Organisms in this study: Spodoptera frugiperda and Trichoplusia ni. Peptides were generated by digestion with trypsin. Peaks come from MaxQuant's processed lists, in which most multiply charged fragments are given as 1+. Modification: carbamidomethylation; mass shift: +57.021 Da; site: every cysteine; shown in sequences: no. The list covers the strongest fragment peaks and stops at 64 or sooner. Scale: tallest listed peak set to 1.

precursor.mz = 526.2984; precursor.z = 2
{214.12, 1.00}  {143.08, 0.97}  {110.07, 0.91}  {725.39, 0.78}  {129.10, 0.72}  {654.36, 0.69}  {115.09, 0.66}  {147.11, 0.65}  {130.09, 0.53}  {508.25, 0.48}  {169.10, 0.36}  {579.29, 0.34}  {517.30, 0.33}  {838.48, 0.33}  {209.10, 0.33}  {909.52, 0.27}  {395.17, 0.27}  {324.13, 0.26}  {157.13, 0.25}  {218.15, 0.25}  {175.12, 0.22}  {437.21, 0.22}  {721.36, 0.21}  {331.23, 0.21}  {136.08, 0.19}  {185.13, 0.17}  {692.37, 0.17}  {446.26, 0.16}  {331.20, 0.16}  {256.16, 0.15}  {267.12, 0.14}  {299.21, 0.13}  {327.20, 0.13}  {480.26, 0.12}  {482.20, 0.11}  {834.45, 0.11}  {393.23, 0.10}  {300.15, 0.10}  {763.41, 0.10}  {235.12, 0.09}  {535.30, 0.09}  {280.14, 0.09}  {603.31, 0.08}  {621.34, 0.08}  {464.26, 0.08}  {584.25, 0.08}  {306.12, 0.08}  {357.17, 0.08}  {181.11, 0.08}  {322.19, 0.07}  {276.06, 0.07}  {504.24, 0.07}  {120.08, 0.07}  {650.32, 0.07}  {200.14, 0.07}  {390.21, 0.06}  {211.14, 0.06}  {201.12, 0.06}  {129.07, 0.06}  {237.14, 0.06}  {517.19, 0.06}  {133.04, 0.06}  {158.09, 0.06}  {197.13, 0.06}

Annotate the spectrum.
147.11 [y1 +K], 218.15 [y2 +A], 331.23 [y3 +L], 446.26 [y4 +D], 517.30 [y5 +A], 654.36 [y6 +H], 725.39 [y7 +A], 838.48 [y8 +L], 909.52 [y9 +A], 143.08 [b2 +AA], 214.12 [b3 +A], 327.20 [b4 +L], 535.30 [b6 +AH], 721.36 [b8 +AD], 834.45 [b9 +L], 129.10 [y1-H2O], 130.09 [y1-NH3], 200.14 [y2-H2O], 201.12 [y2-NH3], 115.09 [a2], 299.21 [a4], 157.13 [int AL-CO], 181.11 [int AH-CO], 185.13 [int AL], 209.10 [int AH], 256.16 [int AAL], 280.14 [int AHA], 300.15 [int ADL], 322.19 [int LAH], 324.13 [int HAD], 393.23 [int ALAH], 395.17 [int AHAD], 437.21 [int HADL], 110.07 [Imm-H]

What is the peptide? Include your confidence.
AAALAHADLAK
Est. probability: 0.99
Alternative assignments: n/a